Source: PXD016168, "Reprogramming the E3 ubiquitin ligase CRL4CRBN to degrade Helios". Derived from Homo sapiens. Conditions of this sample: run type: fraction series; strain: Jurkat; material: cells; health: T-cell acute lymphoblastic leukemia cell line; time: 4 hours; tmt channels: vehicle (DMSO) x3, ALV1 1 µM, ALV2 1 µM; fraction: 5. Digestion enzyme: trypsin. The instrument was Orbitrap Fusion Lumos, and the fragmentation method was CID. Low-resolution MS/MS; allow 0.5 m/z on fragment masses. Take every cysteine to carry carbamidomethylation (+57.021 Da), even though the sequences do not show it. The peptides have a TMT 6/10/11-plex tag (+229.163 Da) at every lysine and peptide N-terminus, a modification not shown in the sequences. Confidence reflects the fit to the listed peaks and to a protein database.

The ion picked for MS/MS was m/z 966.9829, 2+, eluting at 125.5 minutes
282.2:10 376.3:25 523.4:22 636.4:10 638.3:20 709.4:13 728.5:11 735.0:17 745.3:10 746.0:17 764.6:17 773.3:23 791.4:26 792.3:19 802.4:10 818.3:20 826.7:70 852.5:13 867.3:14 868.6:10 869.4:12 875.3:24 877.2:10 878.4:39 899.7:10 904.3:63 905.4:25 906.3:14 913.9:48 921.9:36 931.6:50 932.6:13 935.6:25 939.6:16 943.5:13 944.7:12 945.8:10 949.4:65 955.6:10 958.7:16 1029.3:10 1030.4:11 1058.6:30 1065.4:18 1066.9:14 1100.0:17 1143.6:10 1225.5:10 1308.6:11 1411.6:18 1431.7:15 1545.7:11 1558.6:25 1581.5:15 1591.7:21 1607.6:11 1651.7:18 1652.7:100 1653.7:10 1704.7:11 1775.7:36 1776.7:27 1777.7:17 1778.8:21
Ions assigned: 376.3 (y1), 523.4 (y2), 709.4 (y4), 869.4 (y5), 1029.3 (y6), 791.4 (b4), 904.3 (b5), 852.5 (y5-NH3), 773.3 (b4-H2O), 905.4 (b5 isotope)
Ranked matches: {"LCCQLCCSVFK": "strong"}
Formula: C76[13C]8H139N19[15N]2O22S4; Calculated mass: 1931.9495 Da; Precursor error: +0.9 ppm; Bonds covered: 6 of 10; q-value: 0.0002; Observed mass: 1931.951 Da